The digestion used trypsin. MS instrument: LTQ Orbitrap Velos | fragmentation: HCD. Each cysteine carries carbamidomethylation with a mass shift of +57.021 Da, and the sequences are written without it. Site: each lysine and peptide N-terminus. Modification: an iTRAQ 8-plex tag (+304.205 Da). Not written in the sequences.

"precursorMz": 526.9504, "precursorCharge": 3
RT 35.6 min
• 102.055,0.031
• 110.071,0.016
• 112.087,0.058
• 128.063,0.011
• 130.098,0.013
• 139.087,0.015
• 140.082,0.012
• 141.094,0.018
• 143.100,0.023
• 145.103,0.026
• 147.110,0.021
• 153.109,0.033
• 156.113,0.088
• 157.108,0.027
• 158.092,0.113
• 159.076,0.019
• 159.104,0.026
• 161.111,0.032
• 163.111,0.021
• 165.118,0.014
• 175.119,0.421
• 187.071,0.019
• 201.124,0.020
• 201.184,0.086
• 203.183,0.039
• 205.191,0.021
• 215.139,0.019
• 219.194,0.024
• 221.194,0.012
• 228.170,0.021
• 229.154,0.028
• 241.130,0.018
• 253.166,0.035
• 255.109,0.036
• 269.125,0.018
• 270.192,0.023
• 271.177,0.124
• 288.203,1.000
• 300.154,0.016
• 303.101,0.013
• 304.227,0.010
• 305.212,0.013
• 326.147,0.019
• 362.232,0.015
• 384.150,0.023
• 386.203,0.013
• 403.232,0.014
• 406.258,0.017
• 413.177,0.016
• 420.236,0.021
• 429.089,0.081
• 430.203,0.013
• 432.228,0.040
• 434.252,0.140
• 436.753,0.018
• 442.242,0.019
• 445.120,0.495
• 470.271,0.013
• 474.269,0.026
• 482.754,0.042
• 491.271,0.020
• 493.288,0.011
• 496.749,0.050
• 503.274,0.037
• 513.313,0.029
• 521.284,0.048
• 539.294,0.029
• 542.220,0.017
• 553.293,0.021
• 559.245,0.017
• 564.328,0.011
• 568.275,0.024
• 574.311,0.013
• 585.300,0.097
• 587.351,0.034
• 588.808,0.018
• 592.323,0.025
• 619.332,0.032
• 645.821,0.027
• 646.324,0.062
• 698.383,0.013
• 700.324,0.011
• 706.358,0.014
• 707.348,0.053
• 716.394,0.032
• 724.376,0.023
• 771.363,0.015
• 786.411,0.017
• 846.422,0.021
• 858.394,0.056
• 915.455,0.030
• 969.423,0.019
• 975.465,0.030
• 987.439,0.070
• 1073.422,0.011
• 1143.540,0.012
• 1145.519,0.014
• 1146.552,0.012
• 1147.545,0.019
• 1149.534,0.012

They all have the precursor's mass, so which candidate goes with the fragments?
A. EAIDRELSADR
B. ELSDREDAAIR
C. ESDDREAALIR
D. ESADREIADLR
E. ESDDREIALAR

D fits best. Counting the matched b and y ions gives 3 for A, 5 for B, 5 for C, 16 for D and 4 for E.

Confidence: very strong, 99%
Fragment ions: 102.055 immonium E, 112.087 immonium R-NH3, 157.108 y1-H2O, 158.092 y1-NH3, 159.076 internal-SA, 175.119 y1, 187.071 internal-AD, 270.192 y2-H2O, 271.177 y2-NH3, 288.203 y2, 300.154 internal-IAD, 305.212 whole tag, 386.203 y3-NH3, 403.232 y3, 406.258 a1, 430.203 internal-SADR, 432.228 b5++, 434.252 b1, 436.753 y7++, 470.271 internal-REIA, 474.269 y4, 493.288 a2, 496.749 b6++, 503.274 b2-H2O, 521.284 b2, 553.293 b7++, 564.328 a3, 574.311 b3-H2O, 587.351 y5, 588.808 b8++, 592.323 b3, 646.324 b9++, 698.383 y6-H2O, 707.348 b4, 716.394 y6, 846.422 b5-NH3, 975.465 b6-NH3